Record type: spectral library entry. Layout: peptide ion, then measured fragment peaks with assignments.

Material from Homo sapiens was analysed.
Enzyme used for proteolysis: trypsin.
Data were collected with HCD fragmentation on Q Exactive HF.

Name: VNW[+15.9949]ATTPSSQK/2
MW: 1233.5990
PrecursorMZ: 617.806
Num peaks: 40
120.0808 10
129.1023 24 y_1-H2O
130.0651 9
130.0864 7 y_1-NH3
136.0618 17
136.0757 13
147.1128 17 y_1
152.0567 19
169.0975 8
175.0867 100
175.1189 13
185.0925 5 PS internal
197.0922 10 b_2-NH3
214.1188 17 b_2
231.0980 6
246.1239 15 W[+15.9949]A-CO internal
250.1188 10
258.1455 8 y_2-NH3
263.0697 9
274.1190 15 W[+15.9949]A internal
275.1724 7 y_2
289.1302 10 NW[+15.9949]-CO internal
300.0979 6
317.1245 20 NW[+15.9949] internal
362.2046 10 y_3
371.1717 5
399.1661 9 b_3-NH3
400.1833 9 PSSQ internal
416.1922 14 b_3
442.2084 9
502.2459 17 y_9-H2O²⁺
542.3050 12
546.2885 75 y_5
575.6920 5
647.3369 24 y_6
748.3838 54 y_7
801.4122 6 y_8-H2O
819.4206 52 y_8
984.4495 9
1021.4927 18 y_9
ID confidence: 90%

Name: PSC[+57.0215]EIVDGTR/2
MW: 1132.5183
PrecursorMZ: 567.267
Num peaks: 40
120.0807 16
128.1069 13
129.0659 11
129.1020 100
130.0861 37
136.0615 46
136.0754 48
147.1124 54
152.0562 89
157.0965 29 a_2
157.1332 26
158.0922 17 y_1-NH3
171.0761 11
171.1491 16
173.0916 16
175.1185 74 y_1
185.0919 20 b_2
185.1283 15
185.1648 14
197.1282 15
199.0714 18
201.1232 13
213.0880 12
215.1386 12
235.0744 25
259.0489 16
270.1084 18
333.1873 24 y_3
442.2650 13
453.2084 12
504.2225 18
547.2837 30 y_5
660.3659 16 y_6
755.4165 12
789.4086 15 y_7
805.4187 16
891.4172 17
933.4884 15
949.4373 27 y_8
1036.4678 39 y_9
ID confidence: 99%

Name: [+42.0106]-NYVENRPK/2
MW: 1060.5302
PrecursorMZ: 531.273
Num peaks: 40
129.0661 4 a_1
129.1023 100 y_1-H2O
130.0865 7 y_1-NH3
136.0620 10
136.0757 63 Imm-Y
147.1128 14 y_1
152.0567 6
157.0608 7 b_1
175.1191 28
201.1236 16
209.1395 5
215.1391 6
235.1444 8
237.1351 6
243.1340 6
250.1190 4
260.1971 5
271.1766 10
275.1027 5
288.2032 34
320.1242 11 b_2
352.1815 4
370.6881 5
371.7133 4 y_6²⁺
374.1713 9
386.1725 5
416.7307 5
429.1780 5
453.2469 5 y_7²⁺
458.2055 4
513.3088 5
514.3087 12 y_4
625.3420 4 y_5-H2O
626.3291 5 y_5-NH3
639.3574 42
643.3549 33 y_5
674.3294 4
703.3555 27
742.4205 20 y_6
905.4848 8 y_7
ID confidence: 90%

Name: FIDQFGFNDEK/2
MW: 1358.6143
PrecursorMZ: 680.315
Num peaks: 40
120.0807 100 Imm-F
129.1022 30 y_1-H2O
130.0862 14 y_1-NH3
136.0756 19
147.1127 27 y_1
159.0913 20
175.1189 17
183.1127 18
200.1392 10
201.1234 18
211.1076 12
218.1499 15
225.0430 9
228.1341 27
230.0770 15 ND internal
233.1648 75 a_2
244.0928 12 DQ internal
244.1652 16
261.1599 15 b_2
276.1552 9 y_2
326.1341 10
343.1610 56
346.2086 11
393.2148 8
403.2302 9
411.2231 15
474.2661 8
505.2256 10 y_4
587.3510 9
609.2645 10
658.3893 9
708.3288 15 b_6
709.3170 27 y_6
773.4155 26
856.3831 20 y_7
902.4554 29
967.4186 10 y_8-NH3
1015.5446 11
1099.4688 29 y_9
1130.5690 16
ID confidence: 99%

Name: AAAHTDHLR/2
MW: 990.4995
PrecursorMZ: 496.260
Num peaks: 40
127.0867 14
129.1022 67
130.0862 17
136.0756 19
143.0814 51 b_2
145.0971 40
147.0764 38
147.1128 35
156.0766 17
173.0919 21
175.1189 76 y_1
183.1131 22
209.1033 30 AH internal
211.0577 14
216.0977 19
246.1443 17
249.1251 15
255.1450 15
288.2025 25 y_2
323.1843 20
351.1430 27
380.6962 49 y_6-H2O²⁺
381.1596 100
389.7018 64 y_6²⁺
392.1873 23
399.1137 31
416.2141 20 y_7-H2O²⁺
425.2202 33 y_7²⁺
425.2621 59 y_3
460.7385 15 y_8²⁺
480.2565 27
487.2543 19 parent-H2O²⁺
517.3094 23
540.2897 22 y_4
603.2971 26
605.3452 15
641.3367 80 y_5
778.3951 31 y_6
818.3910 33
849.4335 18 y_7
ID confidence: 90%